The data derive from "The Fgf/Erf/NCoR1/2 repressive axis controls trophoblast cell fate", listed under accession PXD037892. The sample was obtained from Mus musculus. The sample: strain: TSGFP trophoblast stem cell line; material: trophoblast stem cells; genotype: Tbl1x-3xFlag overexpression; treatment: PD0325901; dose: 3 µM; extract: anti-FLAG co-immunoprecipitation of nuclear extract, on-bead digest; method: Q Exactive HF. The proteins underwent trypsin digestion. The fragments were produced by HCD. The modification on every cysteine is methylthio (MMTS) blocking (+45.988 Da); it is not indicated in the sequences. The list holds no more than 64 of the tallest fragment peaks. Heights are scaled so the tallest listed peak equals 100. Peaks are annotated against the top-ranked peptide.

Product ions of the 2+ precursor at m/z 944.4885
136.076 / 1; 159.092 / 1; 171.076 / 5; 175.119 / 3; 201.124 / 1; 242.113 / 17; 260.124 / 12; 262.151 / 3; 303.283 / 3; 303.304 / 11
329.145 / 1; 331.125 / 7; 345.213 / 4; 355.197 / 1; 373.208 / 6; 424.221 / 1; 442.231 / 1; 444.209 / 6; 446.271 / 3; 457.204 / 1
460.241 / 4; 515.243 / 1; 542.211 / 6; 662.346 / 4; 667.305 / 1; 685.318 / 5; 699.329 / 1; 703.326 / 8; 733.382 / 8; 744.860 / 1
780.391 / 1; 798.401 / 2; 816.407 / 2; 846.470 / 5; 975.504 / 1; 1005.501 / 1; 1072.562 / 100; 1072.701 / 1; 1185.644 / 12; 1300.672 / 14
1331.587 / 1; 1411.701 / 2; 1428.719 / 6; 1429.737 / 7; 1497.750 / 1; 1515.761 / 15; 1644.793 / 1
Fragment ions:
- 175.119: y1+
- 262.151: y2+
- 446.271: y4+
- 662.346: y6+
- 733.382: y7+
- 846.470: y8+
- 975.504: y9+
- 1072.562: y10+
- 1185.644: y11+
- 1300.672: y12+
- 1428.719: y13+
- 1515.761: y14+
- 260.124: b3+
- 373.208: b4+
- 460.241: b5+
- 703.326: b7+
- 816.407: b8+
- 1411.701: y13-NH3+
- 1497.750: y14-H2O+
- 171.076: b2-H2O+
- 242.113: b3-H2O+
- 355.197: b4-H2O+
- 442.231: b5-H2O+
- 685.318: b7-H2O+
- 798.401: b8-H2O+
- 345.213: a4+
- 201.124: internal LS
- 331.125: internal SQD
- 444.209: internal LSQD
Possible peptides:
  STALSQDIPEIASEALSR (confident, 99%)
Modified residues: none | Elemental formula: C79H134N22O31 | Precursor error: +2.1 ppm | Bonds covered: 13 of 17 | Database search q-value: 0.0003 | Source protein: Enhancer of mRNA-decapping protein 4 (Edc4, Q3UJB9) | Measured neutral mass: 1886.962 Da | Termini: one end was not made by the enzyme | Order not shown by the fragments: S1-A3, S13-E14, A15-L16